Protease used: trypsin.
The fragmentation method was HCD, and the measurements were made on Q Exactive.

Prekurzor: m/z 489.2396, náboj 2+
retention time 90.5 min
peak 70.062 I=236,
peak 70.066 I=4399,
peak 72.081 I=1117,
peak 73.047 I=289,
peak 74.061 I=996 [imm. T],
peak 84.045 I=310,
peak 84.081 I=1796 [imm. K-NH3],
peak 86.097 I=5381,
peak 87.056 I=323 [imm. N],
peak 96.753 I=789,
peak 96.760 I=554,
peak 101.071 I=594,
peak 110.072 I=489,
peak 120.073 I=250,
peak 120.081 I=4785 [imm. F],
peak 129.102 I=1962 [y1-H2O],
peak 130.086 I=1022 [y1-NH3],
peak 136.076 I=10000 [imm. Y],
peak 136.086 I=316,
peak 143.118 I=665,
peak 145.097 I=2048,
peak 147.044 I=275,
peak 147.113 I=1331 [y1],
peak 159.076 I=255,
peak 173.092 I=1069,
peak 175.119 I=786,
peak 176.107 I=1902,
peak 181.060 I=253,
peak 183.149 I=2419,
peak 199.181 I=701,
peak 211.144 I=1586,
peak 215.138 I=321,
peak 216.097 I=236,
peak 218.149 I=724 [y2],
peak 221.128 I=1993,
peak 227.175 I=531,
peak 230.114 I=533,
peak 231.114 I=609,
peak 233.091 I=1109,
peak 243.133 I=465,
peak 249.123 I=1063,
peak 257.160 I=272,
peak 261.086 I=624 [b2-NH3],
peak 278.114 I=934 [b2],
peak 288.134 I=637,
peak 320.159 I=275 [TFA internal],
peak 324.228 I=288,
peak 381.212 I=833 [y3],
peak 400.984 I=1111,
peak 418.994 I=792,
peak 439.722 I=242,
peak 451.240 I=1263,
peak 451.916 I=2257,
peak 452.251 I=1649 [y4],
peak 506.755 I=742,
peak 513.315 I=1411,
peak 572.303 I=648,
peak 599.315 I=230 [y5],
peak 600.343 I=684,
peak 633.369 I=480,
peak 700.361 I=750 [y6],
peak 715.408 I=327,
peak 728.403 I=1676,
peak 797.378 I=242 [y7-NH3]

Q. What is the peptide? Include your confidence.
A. {"YNTFAYAK": "99%"}